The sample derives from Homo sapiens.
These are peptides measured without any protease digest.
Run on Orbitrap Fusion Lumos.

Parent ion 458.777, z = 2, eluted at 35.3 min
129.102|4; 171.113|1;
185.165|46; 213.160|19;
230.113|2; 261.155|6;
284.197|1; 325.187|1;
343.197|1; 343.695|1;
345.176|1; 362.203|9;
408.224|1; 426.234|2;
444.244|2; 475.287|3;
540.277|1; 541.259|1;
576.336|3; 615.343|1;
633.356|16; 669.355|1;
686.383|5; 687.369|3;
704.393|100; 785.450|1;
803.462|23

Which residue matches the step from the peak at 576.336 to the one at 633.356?
Gap 57.020: glycine (G), residue mass 57.021.

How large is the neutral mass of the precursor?
Take the m/z, subtract 1.00728, multiply what remains by 2, and you get 915.539 Da.

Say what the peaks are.
y2 = 261.155, y3 = 362.203, y4 = 475.287, y5 = 576.336, y6 = 633.356, y7 = 704.393, y8 = 803.462, b2 = 213.160, b3 = 284.197, y1-H2O = 129.102, y3-NH3 = 345.176, y6-H2O = 615.343, y7-H2O = 686.383, y7-NH3 = 687.369, y7-H2O^2 = 343.695, y8-H2O = 785.450, a2 = 185.165, internal VA = 171.113, internal AGT = 230.113, internal AGTL = 343.197

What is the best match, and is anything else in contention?
IVAGTLTNK, probability 0.99

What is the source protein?
NADH dehydrogenase [ubiquinone] iron-sulfur protein 7, mitochondrial (NDUFS7, O75251), residues 121 to 129.